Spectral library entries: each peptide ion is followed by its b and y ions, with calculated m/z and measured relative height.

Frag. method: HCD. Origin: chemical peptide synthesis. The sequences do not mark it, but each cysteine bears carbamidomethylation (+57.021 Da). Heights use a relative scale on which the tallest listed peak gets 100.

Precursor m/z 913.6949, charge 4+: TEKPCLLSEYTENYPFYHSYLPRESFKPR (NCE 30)
175.1190 = 4 "y1"
231.0975 = 6 "b2"
359.1925 = 3 "b3"
560.6266 = 2 "y13^3"
611.2946 = 3 "b10^2"
642.0003 = 20 "y15^3"
646.8591 = 2 "y10^2"
690.3751 = 7 "y11^2"
696.3548 = 7 "y16^3"
726.3398 = 2 "b12^2"
729.3600 = 4 "b6"
734.3691 = 2 "y17^3"
758.9046 = 12 "y12^2"
840.4363 = 10 "y13^2"
842.4440 = 8 "b7"
864.8929 = 4 "b14^2"
865.4203 = 6 "y20^3"
908.4344 = 8 "y21^3"
913.9705 = 100 "y14^2"
929.4761 = 4 "b8"
962.4968 = 92 "y15^2"
1044.0286 = 14 "y16^2"
1058.5187 = 7 "b9"
1098.5291 = 5 "y26^3"
1101.0499 = 14 "y17^2"
1165.5713 = 5 "y18^2"
1216.0951 = 10 "y19^2"
1221.5820 = 5 "b10"
1297.6268 = 6 "y20^2"

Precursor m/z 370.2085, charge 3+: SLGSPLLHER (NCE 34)
175.1190 = 53 "y1"
201.1234 = 12 "b2"
221.1139 = 7 "y3^2"
258.1448 = 2 "b3"
277.6559 = 9 "y4^2"
304.1616 = 16 "y2"
334.1979 = 8 "y5^2"
382.7243 = 42 "y6^2"
426.2403 = 2 "y7^2"
441.2205 = 64 "y3"
442.2296 = 9 "b5"
554.3045 = 100 "y4"
555.3137 = 24 "b6"
667.3886 = 56 "y5"
668.3978 = 16 "b7"
764.4413 = 27 "y6"
908.4948 = 1 "y8"

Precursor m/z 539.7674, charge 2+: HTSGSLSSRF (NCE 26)
166.0863 = 3 "y1"
239.1139 = 66 "b2"
326.1459 = 3 "b3"
383.1674 = 1 "b4"
409.2194 = 2 "y3"
457.2279 = 13 "b9^2"
470.1994 = 2 "b5"
471.2380 = 2 "y9^2"
496.2514 = 4 "y4"
583.2834 = 2 "b6"
609.3355 = 3 "y5"
670.3155 = 1 "b7"
696.3675 = 3 "y6"
753.3890 = 14 "y7"
840.4210 = 100 "y8"
941.4687 = 58 "y9"

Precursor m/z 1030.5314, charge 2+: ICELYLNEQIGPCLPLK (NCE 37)
147.1128 = 19 "y1"
260.1969 = 13 "y2"
274.1220 = 45 "b2"
357.2496 = 76 "y3"
403.1646 = 100 "b3"
470.3337 = 11 "y4"
513.2943 = 8 "y9^2"
516.2487 = 10 "b4"
679.3120 = 4 "b5"
727.4171 = 30 "y6"
784.4386 = 55 "y7"
897.5226 = 15 "y8"
1025.5812 = 2 "y9"
1154.6238 = 3 "y10"
1268.6667 = 9 "y11"
1381.7509 = 4 "y12"
1544.8141 = 4 "y13"

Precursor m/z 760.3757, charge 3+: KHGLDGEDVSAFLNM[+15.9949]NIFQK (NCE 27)
147.1128 = 34 "y1"
266.1612 = 4 "b2"
275.1714 = 22 "y2"
422.2398 = 61 "y3"
426.6960 = 24 "b8^2"
455.7262 = 11 "y7^2"
476.2302 = 30 "b9^2"
512.2682 = 16 "y8^2"
519.7462 = 37 "b10^2"
535.3239 = 11 "y4"
551.2936 = 8 "b5"
555.2647 = 62 "b11^2"
585.8024 = 22 "y9^2"
621.3210 = 3 "y10^2"
628.7990 = 86 "b12^2"
649.3668 = 17 "y5"
664.8370 = 5 "y11^2"
685.3409 = 39 "b13^2"
737.3577 = 7 "b7"
742.3624 = 20 "b14^2"
796.4022 = 22 "y6"
815.8801 = 13 "b15^2"
852.3846 = 26 "b8"
872.9016 = 21 "b16^2"
910.4451 = 100 "y7"
922.4302 = 4 "y16^2"
929.4436 = 28 "b17^2"
951.4531 = 21 "b9"
1002.9778 = 8 "b18^2"
1023.5292 = 67 "y8"
1038.4851 = 14 "b10"
1067.0071 = 7 "b19^2"
1109.5222 = 43 "b11"
1170.5975 = 31 "y9"
1241.6348 = 10 "y10"
1256.5906 = 25 "b12"
1328.6667 = 10 "y11"
1369.6747 = 12 "b13"

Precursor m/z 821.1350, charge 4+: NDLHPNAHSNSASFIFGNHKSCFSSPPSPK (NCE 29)
230.0771 = 27 "b2"
244.1656 = 30 "y2"
343.1612 = 19 "b3"
420.1902 = 5 "b12^3"
428.2504 = 5 "y4"
450.2096 = 25 "b8^2"
480.2201 = 54 "b4"
493.7256 = 17 "b9^2"
525.3031 = 31 "y5"
550.7470 = 19 "b10^2"
594.2631 = 22 "b11^2"
611.3002 = 14 "y11^2"
629.7816 = 11 "b12^2"
673.2976 = 18 "b13^2"
679.8297 = 7 "y12^2"
699.3672 = 7 "y7"
730.3472 = 16 "b20^3"
736.8512 = 6 "y13^2"
746.8318 = 19 "b14^2"
759.3579 = 12 "b21^3"
762.3529 = 15 "b7"
765.3619 = 24 "y14^2"
803.3738 = 27 "b15^2"
838.8961 = 40 "y15^2"
846.4356 = 14 "y8"
895.4382 = 24 "y16^2"
899.4119 = 12 "b8"
902.4224 = 7 "y25^3"
934.7733 = 100 "y26^3"
968.9724 = 17 "y17^2"
980.4596 = 21 "y27^3"
1012.4883 = 31 "y18^2"
1048.0070 = 18 "y19^2"
1091.5229 = 11 "y20^2"
1093.4983 = 37 "y10"
1148.5444 = 12 "y21^2"
1192.0604 = 15 "y22^2"
1221.5933 = 12 "y11"

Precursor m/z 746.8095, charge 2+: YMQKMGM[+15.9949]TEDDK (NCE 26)
147.1128 = 39 "y1"
262.1397 = 97 "y2"
295.1111 = 52 "b2"
377.1667 = 13 "y3"
423.1697 = 51 "b3"
551.2646 = 22 "b4"
599.7576 = 78 "y10^2"
607.2570 = 16 "y5"
665.2778 = 36 "y11^2"
682.3051 = 54 "b5"
811.3138 = 88 "y7"
942.3543 = 100 "y8"
1070.4492 = 95 "y9"
1198.5078 = 17 "y10"
1231.4792 = 64 "b10"
1346.5061 = 17 "b11"

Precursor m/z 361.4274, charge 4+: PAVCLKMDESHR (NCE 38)
156.5926 = 8 "y2^2"
169.0972 = 30 "b2"
175.1190 = 100 "y1"
200.1086 = 5 "y3^2"
268.1656 = 9 "b3"
312.1779 = 20 "y2"
322.1433 = 4 "y5^2"
399.2099 = 14 "y3"
428.1962 = 4 "b4"
451.7111 = 3 "y7^2"
528.2525 = 23 "y4"
541.2803 = 3 "b5"
643.2794 = 22 "y5"
774.3199 = 26 "y6"
902.4149 = 12 "y7"

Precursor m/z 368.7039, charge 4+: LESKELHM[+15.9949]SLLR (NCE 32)
175.1190 = 70 "y1"
201.1472 = 1 "y3^2"
243.1339 = 15 "b2"
258.1427 = 4 "y6^3"
279.8203 = 1 "b7^3"
288.2030 = 78 "y2"
381.5499 = 1 "y9^3"
386.7104 = 26 "y6^2"
401.2871 = 37 "y3"
410.5605 = 5 "y10^3"
419.2269 = 5 "b7^2"
443.2524 = 8 "y7^2"
458.2609 = 7 "b4"
488.3191 = 100 "y4"
492.7446 = 2 "b8^2"
507.7737 = 5 "y8^2"
571.8212 = 5 "y9^2"
587.3035 = 3 "b5"
615.3372 = 5 "y10^2"
635.3545 = 26 "y5"
700.3876 = 1 "b6"
772.4134 = 6 "y6"
837.4465 = 1 "b7"
885.4975 = 1 "y7"
1014.5401 = 1 "y8"

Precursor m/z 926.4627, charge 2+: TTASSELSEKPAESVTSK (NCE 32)
147.1128 = 12 "y1"
203.1026 = 13 "b2"
234.1448 = 32 "y2"
335.1925 = 45 "y3"
521.2930 = 31 "y5"
577.2464 = 9 "b6"
690.3304 = 11 "b7"
746.3805 = 9 "y14^2"
818.4254 = 100 "y8"
825.4150 = 37 "y16^2"
946.5204 = 36 "y9"
1075.5630 = 9 "y10"
1162.5950 = 61 "y11"
1275.6791 = 13 "y12"
1404.7217 = 12 "y13"
1491.7537 = 8 "y14"

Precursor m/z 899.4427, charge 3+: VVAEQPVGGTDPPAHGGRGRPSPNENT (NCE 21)
199.1441 = 9 "b2"
270.1812 = 7 "b3"
399.2238 = 9 "b4"
527.2824 = 30 "b5"
621.3027 = 2 "y12^2"
624.3351 = 2 "b6"
689.8322 = 2 "y13^2"
723.4036 = 6 "b7"
780.4250 = 3 "b8"
822.4035 = 74 "y16^2"
879.9169 = 2 "y17^2"
930.4408 = 2 "y18^2"
938.4942 = 1 "b10"
958.9515 = 7 "y19^2"
987.4623 = 19 "y20^2"
1036.9965 = 4 "y21^2"
1053.5211 = 13 "b11"
1085.5228 = 100 "y22^2"
1149.5521 = 10 "y23^2"
1214.0735 = 4 "y24^2"
1241.5981 = 1 "y12"
1249.5920 = 11 "y25^2"
1643.7997 = 1 "y16"

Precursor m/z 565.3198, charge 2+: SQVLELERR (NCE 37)
175.1190 = 41 "y1"
216.0979 = 100 "b2"
287.1770 = 8 "y4^2"
315.1663 = 31 "b3"
331.2201 = 20 "y2"
351.6983 = 2 "y5^2"
408.2403 = 7 "y6^2"
428.2504 = 4 "b4"
457.7745 = 11 "y7^2"
460.2627 = 3 "y3"
521.8038 = 4 "y8^2"
557.2930 = 6 "b5"
573.3467 = 8 "y4"
670.3770 = 2 "b6"
702.3893 = 9 "y5"
815.4734 = 12 "y6"
914.5418 = 7 "y7"
955.5208 = 5 "b8"

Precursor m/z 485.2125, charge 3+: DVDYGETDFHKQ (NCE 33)
147.0764 = 79 "y1"
206.6188 = 3 "y3^2"
215.1026 = 100 "b2"
275.1714 = 67 "y2"
280.1530 = 11 "y4^2"
330.1296 = 29 "b3"
337.6665 = 3 "y5^2"
388.1903 = 23 "y6^2"
412.2303 = 48 "y3"
452.7116 = 4 "y7^2"
481.2223 = 66 "y8^2"
550.2144 = 3 "b5"
559.2987 = 27 "y4"
562.7540 = 34 "y9^2"
620.2675 = 28 "y10^2"
674.3256 = 18 "y5"
775.3734 = 40 "y6"
904.4159 = 10 "y7"
961.4374 = 60 "y8"
1124.5007 = 1 "y9"

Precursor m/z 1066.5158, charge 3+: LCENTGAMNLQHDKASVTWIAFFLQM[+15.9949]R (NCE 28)
175.1190 = 24 "y1"
274.1220 = 51 "b2"
403.1646 = 23 "b3"
450.2129 = 19 "y3"
563.2970 = 18 "y4"
710.3654 = 33 "y5"
842.3825 = 22 "b15^2"
857.4338 = 64 "y6"
885.8985 = 20 "b16^2"
928.4709 = 100 "y7"
935.4327 = 19 "b17^2"
985.9566 = 32 "b18^2"
1041.5551 = 34 "y8"
1135.5382 = 21 "b20^2"
1226.6168 = 21 "y20^2"
1227.6343 = 39 "y9"
1290.6461 = 35 "y22^2"
1328.6820 = 38 "y10"
1341.1699 = 17 "y23^2"
1462.7128 = 40 "y25^2"
1514.7825 = 17 "y12"